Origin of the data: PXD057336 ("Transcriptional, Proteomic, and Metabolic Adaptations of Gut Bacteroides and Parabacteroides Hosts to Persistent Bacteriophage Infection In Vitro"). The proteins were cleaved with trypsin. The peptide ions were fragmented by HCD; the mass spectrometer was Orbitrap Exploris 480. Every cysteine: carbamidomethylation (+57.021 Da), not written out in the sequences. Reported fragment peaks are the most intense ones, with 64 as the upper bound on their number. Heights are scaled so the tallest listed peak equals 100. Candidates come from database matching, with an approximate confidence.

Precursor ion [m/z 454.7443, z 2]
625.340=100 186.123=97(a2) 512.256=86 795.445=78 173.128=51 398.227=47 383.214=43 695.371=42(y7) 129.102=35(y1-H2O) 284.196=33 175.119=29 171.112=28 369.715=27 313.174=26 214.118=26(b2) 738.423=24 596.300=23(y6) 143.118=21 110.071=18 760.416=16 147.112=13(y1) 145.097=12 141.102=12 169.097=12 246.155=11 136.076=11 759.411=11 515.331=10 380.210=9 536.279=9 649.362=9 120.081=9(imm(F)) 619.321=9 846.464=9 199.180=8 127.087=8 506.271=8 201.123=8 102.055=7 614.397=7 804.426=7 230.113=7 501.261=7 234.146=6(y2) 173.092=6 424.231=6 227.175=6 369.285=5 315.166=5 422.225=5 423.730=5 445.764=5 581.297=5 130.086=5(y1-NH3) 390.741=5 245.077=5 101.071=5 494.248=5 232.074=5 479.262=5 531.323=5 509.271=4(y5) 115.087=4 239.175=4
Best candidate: NVVSGAFSK [almost certain]
Modifications: none; Molecular formula: C40H65N11O13; Precursor mass error: -2.5 ppm; Matched intensity: 22%; Bond coverage: 5 of 8; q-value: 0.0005; Precursor neutral mass: 907.474 Da
Probable co-eluting peptide: LGLLEHAR [z=2] - 171.11 b2, 175.12 y1, 246.16 y2, 284.20 b3, 383.21 y3, 512.26 y4, 625.34 y5, 738.42 y6, 795.45 y7